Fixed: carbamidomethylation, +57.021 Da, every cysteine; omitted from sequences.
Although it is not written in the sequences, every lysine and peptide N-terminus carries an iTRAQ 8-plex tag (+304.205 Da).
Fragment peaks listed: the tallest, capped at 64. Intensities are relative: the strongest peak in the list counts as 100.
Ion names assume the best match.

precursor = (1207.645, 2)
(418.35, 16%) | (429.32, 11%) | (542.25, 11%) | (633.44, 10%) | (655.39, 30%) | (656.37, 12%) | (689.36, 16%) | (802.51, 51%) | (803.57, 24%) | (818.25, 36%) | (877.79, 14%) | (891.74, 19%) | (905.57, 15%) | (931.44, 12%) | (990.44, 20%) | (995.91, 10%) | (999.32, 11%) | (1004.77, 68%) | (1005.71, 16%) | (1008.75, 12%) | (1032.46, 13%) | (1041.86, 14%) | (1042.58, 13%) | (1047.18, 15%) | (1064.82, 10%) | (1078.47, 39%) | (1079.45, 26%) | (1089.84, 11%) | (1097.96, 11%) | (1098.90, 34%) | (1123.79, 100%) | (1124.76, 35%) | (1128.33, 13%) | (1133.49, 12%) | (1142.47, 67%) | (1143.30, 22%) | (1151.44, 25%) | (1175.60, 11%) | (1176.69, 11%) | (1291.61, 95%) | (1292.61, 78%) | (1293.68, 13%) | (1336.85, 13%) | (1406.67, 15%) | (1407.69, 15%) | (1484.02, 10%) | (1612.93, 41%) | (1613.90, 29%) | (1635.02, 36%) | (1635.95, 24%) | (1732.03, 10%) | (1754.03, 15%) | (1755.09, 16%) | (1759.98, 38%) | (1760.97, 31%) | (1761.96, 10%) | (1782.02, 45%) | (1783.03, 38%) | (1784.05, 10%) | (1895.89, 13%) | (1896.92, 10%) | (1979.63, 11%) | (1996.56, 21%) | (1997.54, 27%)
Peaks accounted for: {"b1": 418.35, "y5": 655.39, "y5 13C": 656.37, "y6": 802.51, "y6 13C": 803.57, "y7": 931.44, "y14++": 999.32, "b12++": 1004.77, "b4": 1008.75, "y8": 1078.47, "y8 13C": 1079.45, "b5": 1123.79, "b5 13C": 1124.76, "b14++": 1142.47, "y9-NH3": 1175.60, "y10": 1291.61, "y10 13C": 1292.61, "b7": 1336.85, "y11": 1406.67, "y11 13C": 1407.69, "b8": 1484.02, "b9": 1612.93, "b9 13C": 1613.90, "a10": 1732.03, "b10": 1759.98, "b10 13C": 1760.97, "y13": 1895.89, "y13 13C": 1896.92}
Best candidate: LTGKDVNFEFPEFQL plus a sodium ion in place of a proton (+21.982 Da), site not determined
P(correct): 0.90
Close rivals: none in contention
Neutral mass: 2413.275 Da

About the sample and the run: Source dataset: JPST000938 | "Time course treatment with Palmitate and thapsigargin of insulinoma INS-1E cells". The biological source of the sample is Rattus rattus. Recorded for this sample: material: INS-1E insulinoma cells; strain: INS-1E. The digestion used trypsin. Spectra were acquired by CID fragmentation; the instrument was LTQ Orbitrap Velos. Fragment masses are of low resolution, good to about 0.5 m/z.